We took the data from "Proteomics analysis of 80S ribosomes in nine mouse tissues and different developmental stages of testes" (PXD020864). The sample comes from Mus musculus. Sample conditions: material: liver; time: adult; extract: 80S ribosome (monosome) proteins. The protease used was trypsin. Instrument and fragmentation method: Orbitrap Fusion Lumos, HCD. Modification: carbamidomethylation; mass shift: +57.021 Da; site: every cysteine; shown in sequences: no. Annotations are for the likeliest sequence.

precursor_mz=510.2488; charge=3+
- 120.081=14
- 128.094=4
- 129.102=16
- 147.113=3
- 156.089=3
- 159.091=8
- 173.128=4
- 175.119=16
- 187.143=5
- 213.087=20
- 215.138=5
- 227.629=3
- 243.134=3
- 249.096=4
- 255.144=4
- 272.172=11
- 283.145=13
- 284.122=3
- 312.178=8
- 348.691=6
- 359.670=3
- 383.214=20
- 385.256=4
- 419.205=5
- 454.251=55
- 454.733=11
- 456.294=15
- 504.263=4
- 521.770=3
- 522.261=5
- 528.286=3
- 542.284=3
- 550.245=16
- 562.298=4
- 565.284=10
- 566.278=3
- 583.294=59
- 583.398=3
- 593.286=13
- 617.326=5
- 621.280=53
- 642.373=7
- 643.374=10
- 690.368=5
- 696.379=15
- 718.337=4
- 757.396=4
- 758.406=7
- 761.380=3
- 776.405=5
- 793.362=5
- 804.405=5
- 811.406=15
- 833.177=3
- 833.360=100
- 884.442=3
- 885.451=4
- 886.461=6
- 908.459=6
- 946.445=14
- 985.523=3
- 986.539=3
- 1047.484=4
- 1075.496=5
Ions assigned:
y1 +R 175.119
y2 +H 312.178
y3 +A 383.214
y4 +A 454.251
y4 2+ 227.629
y5 +E 583.294
y6 +I 696.379
y6 2+ 348.691
y7 +D 811.406
y8 +P 908.459
y8 2+ 454.733
b3 +DRF 419.205
b4 +M 550.245
b5 +A 621.280
b6 +P 718.337
b6 2+ 359.670
b7 +D 833.360
b8 +I 946.445
b9 +E 1075.496
y5-H2O 565.284
y5-H2O 2+ 283.145
a5 593.286
int(PD) 213.087
int(IE-CO) 215.138
int(IE) 243.134
int(APD) 284.122
imm(F) 120.081
ID: DRFMAPDIEAAHR (high)
Monoisotopic mass: 1527.7252 Da; Precursor mass error: -0.4 ppm; Explained intensity: 72%; Backbone bonds with an ion: 10 of 12; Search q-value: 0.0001; Protein: Histidine ammonia-lyase (Hal, P35492); Order not fixed by the main ion series: D1-F3
Likely interfering peptide: FKQHVQDWAIPR [z=3] - y2 272.172, y3 385.256, y4 456.294, y5 642.373, y6 757.396, y7 885.451